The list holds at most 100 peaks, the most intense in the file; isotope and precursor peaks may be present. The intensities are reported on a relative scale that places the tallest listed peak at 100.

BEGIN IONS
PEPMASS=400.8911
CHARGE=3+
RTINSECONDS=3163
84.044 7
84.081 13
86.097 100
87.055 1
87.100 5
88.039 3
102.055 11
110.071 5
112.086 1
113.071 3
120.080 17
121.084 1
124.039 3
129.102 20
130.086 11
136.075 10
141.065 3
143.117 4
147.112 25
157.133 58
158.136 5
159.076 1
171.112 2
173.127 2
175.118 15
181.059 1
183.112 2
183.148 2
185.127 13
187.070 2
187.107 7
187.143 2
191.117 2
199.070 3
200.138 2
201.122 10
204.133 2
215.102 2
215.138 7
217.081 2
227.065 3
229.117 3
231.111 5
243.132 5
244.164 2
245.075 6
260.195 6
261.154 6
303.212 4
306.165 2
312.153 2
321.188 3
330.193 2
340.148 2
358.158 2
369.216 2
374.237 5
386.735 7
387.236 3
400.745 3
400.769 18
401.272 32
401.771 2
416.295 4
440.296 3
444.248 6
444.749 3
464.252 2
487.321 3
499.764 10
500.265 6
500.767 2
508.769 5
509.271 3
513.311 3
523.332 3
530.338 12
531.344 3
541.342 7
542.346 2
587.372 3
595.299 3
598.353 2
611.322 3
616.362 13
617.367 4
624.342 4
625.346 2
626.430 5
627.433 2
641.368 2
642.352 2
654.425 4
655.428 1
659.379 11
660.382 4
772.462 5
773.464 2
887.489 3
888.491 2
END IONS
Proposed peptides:
#1 ALEDLENLKR (0.99)
Elemental formula: C51H89N15O18
Intensity explained: 57%
Organism: Sparus aurata
Observed mass: 1199.651 Da
Explained peaks: 86.097 (imm(L/I)), 157.133 (a2), 175.118 (y1), 84.081 (imm(K-NH3)), 185.127 (b2), 530.338 (y4), 659.379 (y5), 102.055 (imm(E)), 499.764 (y8-H2O++), 201.122 (DL-CO internal), 215.138 (LE-CO internal), 84.044 (imm(E-H2O)), 386.735 (y6++), 245.075 (ED internal), 444.248 (y7++), 500.265 (y8-H2O++ isotope), 243.132 (LE internal), 87.100 (imm(L/I) isotope), 158.136 (a2 isotope), 772.462 (y6), 508.769 (y8++), 303.212 (y2), 660.382 (y5 isotope), 416.295 (y3), 887.489 (y7), 227.065 (ED-H2O internal), 509.271 (y8++ isotope), 88.039 (imm(D)), 321.188 (y5-H2O++), 531.344 (y4 isotope), 387.236 (y6++ isotope), 229.117 (DL internal), 444.749 (y7++ isotope), 513.311 (y4-NH3), 340.148 (LED-H2O internal), 200.138 (y3-NH3++), 642.352 (y5-NH3), 330.193 (y5++), 773.464 (y6 isotope), 217.081 (ED-CO internal), 358.158 (LED internal), 888.491 (y7 isotope), 641.368 (y5-H2O), 500.767 (y8-H2O++ 2nd isotope), 112.086 (imm(R-NH3)), 87.055 (imm(N))
Another precursor seems to contribute: AIEILGGK, charge 2, m/z 400.75; its peaks: 147.112 (y1), 204.133 (y2), 261.154 (y3), 374.237 (y4), 487.321 (y5), 616.362 (y6)

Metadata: Sampled organism(s): Sparus aurata. Sample conditions: material: skin mucus; treatment: hypoxia. enzyme=trypsin. Spectra from Q Exactive.